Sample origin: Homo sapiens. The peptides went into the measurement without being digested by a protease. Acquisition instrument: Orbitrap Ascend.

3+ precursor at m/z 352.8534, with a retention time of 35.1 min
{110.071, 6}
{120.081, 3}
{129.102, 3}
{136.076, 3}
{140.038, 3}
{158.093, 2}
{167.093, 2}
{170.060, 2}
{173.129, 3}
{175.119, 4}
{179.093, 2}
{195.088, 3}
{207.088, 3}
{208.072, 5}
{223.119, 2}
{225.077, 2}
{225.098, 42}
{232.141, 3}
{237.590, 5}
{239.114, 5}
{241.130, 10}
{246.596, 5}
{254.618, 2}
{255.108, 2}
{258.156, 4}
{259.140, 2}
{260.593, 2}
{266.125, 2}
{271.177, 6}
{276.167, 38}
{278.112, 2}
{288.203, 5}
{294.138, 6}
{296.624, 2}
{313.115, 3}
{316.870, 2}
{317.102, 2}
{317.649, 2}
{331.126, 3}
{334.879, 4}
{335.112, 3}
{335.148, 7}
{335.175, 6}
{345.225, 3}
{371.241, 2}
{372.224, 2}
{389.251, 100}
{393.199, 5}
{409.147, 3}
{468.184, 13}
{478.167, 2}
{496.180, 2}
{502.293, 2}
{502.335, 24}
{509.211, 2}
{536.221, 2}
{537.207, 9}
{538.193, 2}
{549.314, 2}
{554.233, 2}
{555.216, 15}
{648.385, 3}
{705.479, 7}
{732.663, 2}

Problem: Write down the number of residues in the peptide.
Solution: Residue count: 9.

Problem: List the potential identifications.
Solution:
- SHQDSITRL (near certain, 99%)

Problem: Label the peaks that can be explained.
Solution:
immonium H: 110.071
b2-H2O: 207.088
b2: 225.098
internal-TR: 258.156
internal-HQ: 266.125
y2-NH3: 271.177
b5^2+: 278.112
y2: 288.203
internal-QDS-H2O: 313.115
internal-QDS: 331.126
b3-H2O: 335.148
y3-H2O: 371.241
y3-NH3: 372.224
y3: 389.251
b4: 468.184
y4: 502.335
b5-H2O: 537.207
b5-NH3: 538.193
b5: 555.216

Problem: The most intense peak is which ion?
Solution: It is y3 at m/z 389.251: the last 3 residues (TRL), charge 1+.